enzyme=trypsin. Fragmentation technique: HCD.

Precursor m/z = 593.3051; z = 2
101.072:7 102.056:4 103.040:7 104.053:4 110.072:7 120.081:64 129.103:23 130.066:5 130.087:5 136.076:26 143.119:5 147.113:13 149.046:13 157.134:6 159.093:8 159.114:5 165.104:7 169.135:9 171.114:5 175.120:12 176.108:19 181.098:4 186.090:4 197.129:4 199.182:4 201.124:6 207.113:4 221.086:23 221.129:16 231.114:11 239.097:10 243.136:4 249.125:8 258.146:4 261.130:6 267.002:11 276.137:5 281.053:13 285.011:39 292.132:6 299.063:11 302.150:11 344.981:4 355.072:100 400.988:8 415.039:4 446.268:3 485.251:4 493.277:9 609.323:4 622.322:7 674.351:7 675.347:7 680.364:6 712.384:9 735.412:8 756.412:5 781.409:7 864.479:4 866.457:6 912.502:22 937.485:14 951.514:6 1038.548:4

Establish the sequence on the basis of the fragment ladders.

The precursor sits at m/z 593.3051 with charge 2+, so the neutral mass is 1184.596 Da.

y-ion ladder, read starting at the C-terminus, from H2O plus a proton (19.018):
y1 147.113: +128.095 = K
y? 493.277: +346.164 = an open gap
y? 622.322: +129.045 = E
y? 735.412: +113.090 = L/I
y? 866.457: +131.045 = M
y? 937.485: +71.028 = A
y? 1038.548: +101.063 = T
The last y ion falls 147.05 short of MH+, which corresponds to F

Sequence with mass gaps: FTAMLE[gap 346.164]K. L stands for leucine or isoleucine, which have the same mass.

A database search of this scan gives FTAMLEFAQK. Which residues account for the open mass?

- FAQ: calculated 346.164, observed 346.164
Calculated mass 1184.590 Da; observed 1184.596 Da.

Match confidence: 0.99
Peak assignments: Imm-Q 101.07 | Imm-E 102.06 | Imm-M 104.05 | Imm-F 120.08 | y1-H2O+ 129.10 | y1-NH3+ 130.09 | y1+ 147.11 | a2+ 221.13 | b2-H2O+ 231.11 | b2+ 249.13 | y2-NH3+ 258.15 | b3-H2O+ 302.15 | y4+ 493.28 | y5+ 622.32 | y6+ 735.41 | y7+ 866.46 | y8+ 937.49 | y9+ 1038.55